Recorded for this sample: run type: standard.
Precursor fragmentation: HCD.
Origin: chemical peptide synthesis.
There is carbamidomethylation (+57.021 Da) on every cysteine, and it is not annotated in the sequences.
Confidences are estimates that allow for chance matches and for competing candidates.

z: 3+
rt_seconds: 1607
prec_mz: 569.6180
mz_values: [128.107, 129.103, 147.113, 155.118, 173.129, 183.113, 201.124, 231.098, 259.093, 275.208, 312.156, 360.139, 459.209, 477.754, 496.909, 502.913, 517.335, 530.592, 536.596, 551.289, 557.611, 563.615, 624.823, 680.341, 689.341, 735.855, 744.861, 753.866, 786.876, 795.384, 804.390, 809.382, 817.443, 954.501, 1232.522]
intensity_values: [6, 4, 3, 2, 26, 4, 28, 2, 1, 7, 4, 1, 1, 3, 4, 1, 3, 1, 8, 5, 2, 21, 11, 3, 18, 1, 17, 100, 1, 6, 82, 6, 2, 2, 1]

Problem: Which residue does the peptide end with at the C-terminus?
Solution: K, lysine.

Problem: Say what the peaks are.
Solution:
147.113: y1
275.208: y2
517.335: y4
817.443: y7
954.501: y8
477.754: y8++
551.289: y9++
624.823: y10++
689.341: y11++
753.866: y12++
502.913: y12+++
804.390: y13++
536.596: y13+++
201.124: b2
459.209: b4
129.103: y1-H2O
680.341: y11-H2O++
744.861: y12-H2O++
795.384: y13-H2O++
183.113: b2-H2O
312.156: b3-H2O
173.129: a2
563.615: parent-H2O+++
231.098: TE internal
259.093: EE internal
360.139: TEE internal

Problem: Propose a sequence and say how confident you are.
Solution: VTEEFFHQGDIEKK (confidence 0.99)